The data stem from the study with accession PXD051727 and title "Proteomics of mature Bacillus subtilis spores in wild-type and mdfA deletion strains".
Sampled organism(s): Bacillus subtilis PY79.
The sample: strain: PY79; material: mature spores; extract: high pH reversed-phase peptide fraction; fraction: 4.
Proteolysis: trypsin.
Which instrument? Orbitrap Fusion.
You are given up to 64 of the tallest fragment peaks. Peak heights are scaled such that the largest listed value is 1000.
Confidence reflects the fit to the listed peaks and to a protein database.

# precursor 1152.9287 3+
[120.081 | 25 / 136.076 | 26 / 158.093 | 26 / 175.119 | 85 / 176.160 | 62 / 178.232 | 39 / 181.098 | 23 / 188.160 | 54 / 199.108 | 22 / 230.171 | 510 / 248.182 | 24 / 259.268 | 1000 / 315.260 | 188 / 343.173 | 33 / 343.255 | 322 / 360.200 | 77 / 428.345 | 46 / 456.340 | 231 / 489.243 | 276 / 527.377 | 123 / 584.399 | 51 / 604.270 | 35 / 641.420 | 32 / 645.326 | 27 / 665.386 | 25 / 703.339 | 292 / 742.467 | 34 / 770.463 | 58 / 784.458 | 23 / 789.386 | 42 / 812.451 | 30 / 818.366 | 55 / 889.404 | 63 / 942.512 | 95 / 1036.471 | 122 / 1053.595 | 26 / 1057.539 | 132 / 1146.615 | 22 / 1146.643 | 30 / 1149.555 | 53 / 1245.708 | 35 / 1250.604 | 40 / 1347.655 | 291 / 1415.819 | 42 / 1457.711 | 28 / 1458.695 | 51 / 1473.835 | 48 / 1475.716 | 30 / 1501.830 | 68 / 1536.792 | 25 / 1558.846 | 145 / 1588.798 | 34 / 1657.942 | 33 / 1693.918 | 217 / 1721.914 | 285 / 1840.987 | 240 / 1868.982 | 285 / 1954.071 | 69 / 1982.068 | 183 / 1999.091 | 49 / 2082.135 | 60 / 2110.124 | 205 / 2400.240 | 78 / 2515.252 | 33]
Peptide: [TMT6plex]-LLAGGEGDDSK[TMT6plex]GYFIQPTIFADVDENAR
Estimated probability: 99%
PTMs: a TMT 6/10/11-plex tag on the N-terminus and a TMT 6/10/11-plex tag on K11 | Backbone bonds with an ion: 24 of 27 | Protein match: 1-pyrroline-5-carboxylate dehydrogenase (rocA, P39634) | Protein's organism: Bacillus subtilis | Precursor neutral mass: 3455.764 Da | Stretches of unproven order: G7-D8, S10-K11, N26-A27
Peak labels:
120.081,immonium F
136.076,immonium Y
158.093,y1-NH3
175.119,y1
181.098,int(PT-H2O)
199.108,int(PT)
230.171,tag ion
315.260,a1
343.173,y3-NH3
343.255,b1
360.200,y3
428.345,a2
456.340,b2
489.243,y4
527.377,b3
584.399,b4
604.270,y5
641.420,b5
645.326,int(PTIFAD)
665.386,int(SK[TMT6plex]GY)
703.339,y6
742.467,a6
770.463,b6
818.366,y7
889.404,y8
942.512,b8
1036.471,y9
1057.539,b9
1149.555,y10
1250.604,y11
1347.655,y12
1457.711,y13-H2O
1458.695,y13-NH3
1473.835,a11
1475.716,y13
1501.830,b11
1558.846,b12
1588.798,y14
1693.918,a13
1721.914,b13
1840.987,a14
1868.982,b14
1954.071,a15
1982.068,b15
2082.135,a16
2110.124,b16
2400.240,y19
2515.252,y20